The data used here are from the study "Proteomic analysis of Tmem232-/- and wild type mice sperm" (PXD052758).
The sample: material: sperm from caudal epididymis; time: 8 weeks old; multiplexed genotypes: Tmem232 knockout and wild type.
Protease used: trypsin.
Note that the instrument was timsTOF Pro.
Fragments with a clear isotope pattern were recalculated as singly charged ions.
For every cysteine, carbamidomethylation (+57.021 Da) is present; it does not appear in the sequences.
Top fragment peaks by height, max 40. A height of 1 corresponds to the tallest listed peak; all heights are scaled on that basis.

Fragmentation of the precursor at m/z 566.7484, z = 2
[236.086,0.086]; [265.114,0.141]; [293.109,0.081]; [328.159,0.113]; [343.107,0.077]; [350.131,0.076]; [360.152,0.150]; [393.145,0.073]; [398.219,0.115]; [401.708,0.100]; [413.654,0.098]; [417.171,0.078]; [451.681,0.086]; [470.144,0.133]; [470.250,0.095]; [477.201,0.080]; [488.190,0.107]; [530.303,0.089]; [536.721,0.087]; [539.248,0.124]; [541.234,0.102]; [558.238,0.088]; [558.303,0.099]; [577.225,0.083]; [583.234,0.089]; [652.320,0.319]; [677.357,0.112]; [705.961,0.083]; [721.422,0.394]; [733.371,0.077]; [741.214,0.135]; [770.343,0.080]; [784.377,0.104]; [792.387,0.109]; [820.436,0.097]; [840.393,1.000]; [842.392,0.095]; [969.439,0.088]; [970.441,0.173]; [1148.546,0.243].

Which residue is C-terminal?
Lysine, symbol K.

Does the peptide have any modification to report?
None.

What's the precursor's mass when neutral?
The calculation (m/z − 1.00728) × 2 returns 1131.482 Da.

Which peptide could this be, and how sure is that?
  YEGMIDNYK, probability 0.98

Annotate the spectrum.
y7 = 840.393, y5 = 652.320, a2 = 265.114, y4 = 539.248, precursor-NH3 2+ = 558.238, y8 = 969.439, b2 = 293.109, b3 = 350.131

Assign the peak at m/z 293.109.
The identity of the m/z 293.109 peak is b2: the first 2 residues (YE), charge 1+.

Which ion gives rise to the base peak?
The peak at m/z 840.393 is assigned to y7, which represents the last 7 residues (GMIDNYK), charge 1+.